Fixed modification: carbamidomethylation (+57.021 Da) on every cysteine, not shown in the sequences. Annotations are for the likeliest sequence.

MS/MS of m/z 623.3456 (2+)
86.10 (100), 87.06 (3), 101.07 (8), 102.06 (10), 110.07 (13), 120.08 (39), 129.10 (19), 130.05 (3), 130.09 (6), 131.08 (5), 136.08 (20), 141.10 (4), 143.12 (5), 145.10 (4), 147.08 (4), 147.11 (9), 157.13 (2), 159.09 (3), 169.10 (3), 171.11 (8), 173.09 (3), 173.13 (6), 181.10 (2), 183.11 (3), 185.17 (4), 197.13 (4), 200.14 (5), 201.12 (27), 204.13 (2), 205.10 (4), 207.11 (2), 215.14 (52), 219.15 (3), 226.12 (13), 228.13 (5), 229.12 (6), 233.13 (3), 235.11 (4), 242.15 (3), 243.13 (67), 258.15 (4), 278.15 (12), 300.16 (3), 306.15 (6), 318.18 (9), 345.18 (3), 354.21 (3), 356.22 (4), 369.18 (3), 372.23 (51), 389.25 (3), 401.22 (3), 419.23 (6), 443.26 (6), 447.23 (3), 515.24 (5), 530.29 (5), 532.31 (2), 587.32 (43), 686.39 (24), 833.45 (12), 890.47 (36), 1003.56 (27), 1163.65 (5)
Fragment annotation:
* 86.10 = Imm-L/I
* 101.07 = Imm-Q
* 102.06 = Imm-E
* 120.08 = Imm-F
* 129.10 = y1-H2O
* 130.09 = y1-NH3
* 141.10 = internal-AP-CO
* 143.12 = internal-LG-CO
* 147.11 = y1
* 169.10 = internal-AP
* 171.11 = internal-LG
* 205.10 = internal-GF
* 215.14 = a2
* 226.12 = internal-PQ
* 243.13 = b2
* 258.15 = y2-NH3
* 300.16 = internal-ELG
* 318.18 = internal-LGF
* 354.21 = y3-H2O
* 356.22 = b3
* 372.23 = y3
* 443.26 = y4
* 447.23 = internal-ELGF
* 530.29 = y5
* 587.32 = y6
* 686.39 = y7
* 833.45 = y8
* 890.47 = y9
* 1003.56 = y10
Shortlist:
#1 LELGFVGSAPQK - firm
Calculated mass: 1244.6765 Da
Error: +0.1 ppm
Share of listed intensity explained: 75%
Bonds covered: 9 of 11
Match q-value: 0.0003
Protein: Neuroendocrine convertase 2 (Pcsk2, P21661)
Protein positions: 569-580
Organism: Mus musculus
Observed mass: 1244.677 Da
Order not shown by the fragments: L1-E2, P10-Q11

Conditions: Origin (species): Mus musculus. Experimental condition: strain: NOD; material: pancreatic islets. Enzymatic digestion was performed using trypsin. The mass spectrometer used for acquisition was timsTOF. Charge deconvolution was applied to those fragments whose charge was readable.